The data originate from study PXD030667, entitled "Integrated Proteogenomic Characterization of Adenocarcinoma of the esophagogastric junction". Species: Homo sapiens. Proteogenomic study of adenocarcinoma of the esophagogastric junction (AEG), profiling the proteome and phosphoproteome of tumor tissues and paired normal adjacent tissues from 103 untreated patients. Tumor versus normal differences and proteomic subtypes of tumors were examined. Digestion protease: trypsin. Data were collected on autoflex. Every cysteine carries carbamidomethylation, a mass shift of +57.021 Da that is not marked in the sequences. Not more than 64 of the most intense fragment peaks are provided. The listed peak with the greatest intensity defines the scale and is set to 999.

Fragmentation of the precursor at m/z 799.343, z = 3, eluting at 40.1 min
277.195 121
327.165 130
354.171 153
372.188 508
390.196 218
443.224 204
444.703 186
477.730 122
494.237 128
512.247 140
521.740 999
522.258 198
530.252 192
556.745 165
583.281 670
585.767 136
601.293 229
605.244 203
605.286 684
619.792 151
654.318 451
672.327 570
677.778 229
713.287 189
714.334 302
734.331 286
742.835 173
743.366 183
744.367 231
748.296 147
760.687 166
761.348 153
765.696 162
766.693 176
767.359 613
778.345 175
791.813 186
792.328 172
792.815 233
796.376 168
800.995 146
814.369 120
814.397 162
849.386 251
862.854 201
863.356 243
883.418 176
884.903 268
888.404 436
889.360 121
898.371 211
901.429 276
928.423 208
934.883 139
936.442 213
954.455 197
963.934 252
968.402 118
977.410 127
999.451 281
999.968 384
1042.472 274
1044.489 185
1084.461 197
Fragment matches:
y4 390.196
y7 +GSA 605.286
y8 +E 734.331
y10 +PG 888.404
y10++ 444.703
y12 +PG 1042.472
y12++ 521.740
y13++ +S(ph) 605.244
y17++ 748.296
y18++ +S 791.813
y20++ +AA 862.854
y21++ +A 898.371
y23++ +SA 977.410
b5 372.188
b6 +A 443.224
b7 +S 530.252
b8 +A 601.293
b9 +A 672.327
b10 +A 743.366
b11 +A 814.397
b12 +S 901.429
y18-H3PO4++ 742.835
y19-H3PO4++ 778.345
y21-H3PO4++ 849.386
y21-H2O++ 889.360
y22-H3PO4++ 884.903
y23-H3PO4++ 928.423
y23-H2O++ 968.402
y24-H3PO4++ 963.934
y25-H3PO4++ 999.451
b5-H2O 354.171
b7-H2O 512.247
b8-H2O 583.281
b9-H2O 654.318
b11-H2O 796.376
b12-H2O 883.418
b13-H2O 954.455
precursor-H3PO4+++ 766.693
y20++ 13C 863.356
Candidate peptides:
  ASAAAASAAAASAASGS(ph)PGPGEGSAGGEK, probability 70%
  ASAAAASAAAASAAS(ph)GSPGPGEGSAGGEK, probability 25%
From protein: Transcription intermediary factor 1-beta (TRIM28, Q13263)
Residues: 3-31
Protein's organism: Homo sapiens